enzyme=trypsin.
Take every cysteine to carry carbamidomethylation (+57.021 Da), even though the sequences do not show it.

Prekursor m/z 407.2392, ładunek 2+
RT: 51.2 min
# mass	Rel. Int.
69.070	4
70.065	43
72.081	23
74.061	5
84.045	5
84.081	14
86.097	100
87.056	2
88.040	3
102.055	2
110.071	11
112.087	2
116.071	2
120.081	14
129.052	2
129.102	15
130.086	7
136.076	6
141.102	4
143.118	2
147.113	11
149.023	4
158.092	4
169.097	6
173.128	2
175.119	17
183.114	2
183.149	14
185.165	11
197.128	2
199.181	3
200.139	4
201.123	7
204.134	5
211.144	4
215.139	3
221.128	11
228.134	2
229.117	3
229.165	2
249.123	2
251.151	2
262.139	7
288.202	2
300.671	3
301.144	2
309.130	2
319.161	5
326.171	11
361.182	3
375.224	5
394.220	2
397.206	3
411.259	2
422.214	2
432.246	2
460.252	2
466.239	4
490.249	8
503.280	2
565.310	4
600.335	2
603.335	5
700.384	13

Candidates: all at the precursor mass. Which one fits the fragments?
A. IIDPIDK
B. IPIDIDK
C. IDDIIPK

The answer is B, IPIDIDK.

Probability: 99%
Fragment ions: 86.097 -> imm. L/I, 70.065 -> imm. P, 129.102 -> y1-H2O, 84.081 -> imm. K-NH3, 183.149 -> a2, 700.384 -> y6, 326.171 -> internal PID, 147.113 -> y1, 490.249 -> y4, 130.086 -> y1-NH3, 262.139 -> y2, 201.123 -> internal ID-CO, 603.335 -> y5, 375.224 -> y3, 211.144 -> b2, 229.117 -> internal ID, 88.040 -> imm. D